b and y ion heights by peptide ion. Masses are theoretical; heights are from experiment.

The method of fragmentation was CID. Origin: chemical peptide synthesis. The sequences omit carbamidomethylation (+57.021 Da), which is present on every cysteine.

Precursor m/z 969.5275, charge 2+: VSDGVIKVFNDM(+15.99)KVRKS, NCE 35
302.135 4 b3
359.156 19 b4
390.246 23 y3
458.225 31 b5
473.274 3 b9 2+
489.314 20 y4
497.261 16 y8 2+
530.295 2 b10 2+
571.309 38 b6
617.409 13 y5
620.329 5 y10 2+
661.326 8 b12 2+
684.377 37 y11 2+
699.404 18 b7
725.374 2 b13 2+
740.919 63 y12 2+
764.445 178 y6
774.908 13 b14 2+
790.453 15 y13 2+
798.472 128 b8
818.964 350 y14 2+
852.959 117 b15 2+
876.477 68 y15 2+
879.472 27 y7
917.006 999 b16 2+
919.993 64 y16 2+
945.540 61 b9
993.515 36 y8
1059.583 38 b10
1140.583 160 y9
1174.610 165 b11
1239.651 135 y10
1321.646 5 b12
1367.746 84 y11
1449.741 18 b13
1480.830 37 y12
1548.809 13 b14
1579.899 3 y13
1704.910 1 b15

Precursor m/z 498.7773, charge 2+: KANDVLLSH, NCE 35
156.077 763 y1
200.139 75 b2
215.108 22 b4 2+
235.142 9 y4 2+
243.109 756 y2
314.182 62 b3
321.184 20 b6 2+
342.190 9 y6 2+
356.193 353 y3
399.211 25 y7 2+
421.243 37 b8 2+
429.209 473 b4
434.730 14 y8 2+
469.277 458 y4
528.278 175 b5
568.345 576 y5
641.362 318 b6
683.372 149 y6
754.446 836 b7
797.415 432 y7
841.478 999 b8
868.452 813 y8

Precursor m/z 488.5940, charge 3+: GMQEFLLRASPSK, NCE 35
147.113 5 y1
166.102 2 y3 2+
189.069 68 b2
209.618 2 y4 2+
234.145 2 y2
245.137 7 y5 2+
317.128 24 b3
323.188 31 y6 2+
331.198 28 y3
379.730 48 y7 2+
418.230 19 y4
436.272 54 y8 2+
446.170 30 b4
488.258 1 b8 2+
489.267 1 y5
509.806 96 y9 2+
523.776 8 b9 2+
567.292 12 b10 2+
574.327 172 y10 2+
593.239 11 b5
615.819 8 b11 2+
638.356 999 y11 2+
645.368 11 y6
659.335 12 b12 2+
706.323 12 b6
758.452 3 y7
819.407 5 b7
871.536 1 y8
975.508 1 b8
1046.545 1 b9
1147.647 1 y10

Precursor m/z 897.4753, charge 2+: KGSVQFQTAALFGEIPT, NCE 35
330.202 58 y3
372.224 28 b4
459.245 38 y4
474.251 136 b9 2+
500.283 45 b5
516.266 102 y5
566.311 113 b11 2+
639.846 169 b12 2+
647.351 167 b6
663.335 96 y6
668.356 155 b13 2+
732.878 999 b14 2+
775.410 575 b7
776.419 180 y7
789.420 874 b15 2+
837.946 359 b16 2+
847.456 136 y8
876.457 555 b8
918.493 50 y9
947.495 113 b9
1018.532 183 b10
1019.541 105 y10
1131.616 401 b11
1278.684 203 b12
1294.668 75 y12
1335.706 95 b13
1464.748 133 b14
1577.832 717 b15
1608.827 5 y15

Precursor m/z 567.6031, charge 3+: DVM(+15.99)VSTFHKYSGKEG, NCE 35
167.092 1 y3 2+
205.082 6 y2
215.103 84 b2
239.119 5 y5 2+
320.650 6 y6 2+
333.177 11 y3
362.138 193 b3
390.198 27 y4
453.227 89 y8 2+
461.206 69 b4
467.210 24 b8 2+
477.230 71 y5
526.762 98 y9 2+
531.258 166 b9 2+
548.238 26 b5
577.285 70 y10 2+
612.790 57 b10 2+
620.801 493 y11 2+
640.294 106 y6
649.286 15 b6
656.306 38 b11 2+
670.336 606 y12 2+
743.853 999 y13 2+
748.864 108 b13 2+
768.389 32 y7
793.388 10 y14 2+
796.355 12 b7
813.385 16 b14 2+
905.448 26 y8
933.413 29 b8
1052.516 5 y9
1061.508 2 b9
1153.564 2 y10
1224.572 1 b10
1240.596 3 y11
1311.604 1 b11

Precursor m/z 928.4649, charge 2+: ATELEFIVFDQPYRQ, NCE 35
302.135 11 b3
303.178 68 y2
415.219 23 b4
466.241 28 y3
477.227 5 y7 2+
544.261 64 b5
563.294 999 y4
583.304 1 y9 2+
691.330 534 b6
691.352 534 y5
721.359 2 y11 2+
804.414 417 b7
806.379 477 y6
842.422 16 y13 2+
855.430 624 b14 2+
892.946 11 y14 2+
903.482 547 b8
953.448 872 y7
1050.551 364 b9
1052.516 728 y8
1165.578 508 b10
1165.600 508 y9
1293.636 645 b11
1312.668 179 y10
1390.689 28 b12
1441.711 61 y11
1553.752 108 b13
1554.795 111 y12
1683.838 3 y13
1709.853 19 b14

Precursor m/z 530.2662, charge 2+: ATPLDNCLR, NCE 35
173.092 8 b2
175.119 4 y1
270.145 1 b3
288.203 3 y2
339.155 1 y5 2+
383.229 9 b4
395.697 1 y6 2+
444.224 999 y7 2+
448.234 2 y3
494.748 7 y8 2+
498.256 8 b5
562.277 14 y4
612.299 1 b6
677.304 19 y5
772.329 1 b7
790.388 4 y6
885.413 7 b8
887.440 64 y7